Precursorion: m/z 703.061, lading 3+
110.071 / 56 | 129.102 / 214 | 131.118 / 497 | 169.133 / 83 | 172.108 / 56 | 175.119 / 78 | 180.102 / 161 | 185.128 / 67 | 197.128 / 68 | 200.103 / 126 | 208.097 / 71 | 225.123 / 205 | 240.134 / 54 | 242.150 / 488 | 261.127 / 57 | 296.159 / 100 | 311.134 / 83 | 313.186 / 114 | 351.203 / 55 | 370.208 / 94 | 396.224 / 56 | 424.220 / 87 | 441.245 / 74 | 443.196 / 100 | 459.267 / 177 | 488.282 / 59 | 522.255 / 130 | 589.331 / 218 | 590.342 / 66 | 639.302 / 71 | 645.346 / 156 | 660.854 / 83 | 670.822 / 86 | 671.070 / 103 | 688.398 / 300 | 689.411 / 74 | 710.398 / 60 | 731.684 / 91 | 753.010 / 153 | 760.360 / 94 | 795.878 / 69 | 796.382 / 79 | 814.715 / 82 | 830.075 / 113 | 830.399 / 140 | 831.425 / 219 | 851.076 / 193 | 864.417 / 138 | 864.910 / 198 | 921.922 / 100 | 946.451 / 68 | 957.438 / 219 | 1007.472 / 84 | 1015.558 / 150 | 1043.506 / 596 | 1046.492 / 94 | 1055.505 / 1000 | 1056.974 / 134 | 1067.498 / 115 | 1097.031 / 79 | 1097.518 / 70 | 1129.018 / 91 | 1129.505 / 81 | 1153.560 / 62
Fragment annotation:
488.28	y5
589.33	y6 +T
688.40	y7 +V
1015.56	y11
660.85	b12++
710.40	b13++ +V
129.10	y1-H2O
240.13	b2-H2O
110.07	imm(H)
Top candidate: EKFPHLQVIGGNVVTAAQAK (0.90)
Modifications: none | Elemental formula: C95H155N27O27 | Monoisotopic mass: 2106.1586 Da | Taxon: Scophthalmus maximus | Order taken from the database: E1-I9, G10-N12, A16-K20
Apparently also in the isolation window: LQQALM(ox)PVADHATC(cam)SKPDWWGGAVR (4+), giving y1 175.12, b2 242.15, b3 370.21, b4 441.25, y5 459.27, y6 645.35, y7 831.43, y8 946.45, y9 1043.51

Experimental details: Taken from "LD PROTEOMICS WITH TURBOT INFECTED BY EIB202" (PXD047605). Biological source: Scophthalmus maximus. Conditions of this sample: material: liver lipid droplets; time: 48 hours post-injection; treatment: PBS injection (control). Cleavage enzyme: trypsin. Peptides were fragmented with HCD and the spectra were recorded on Q Exactive HF.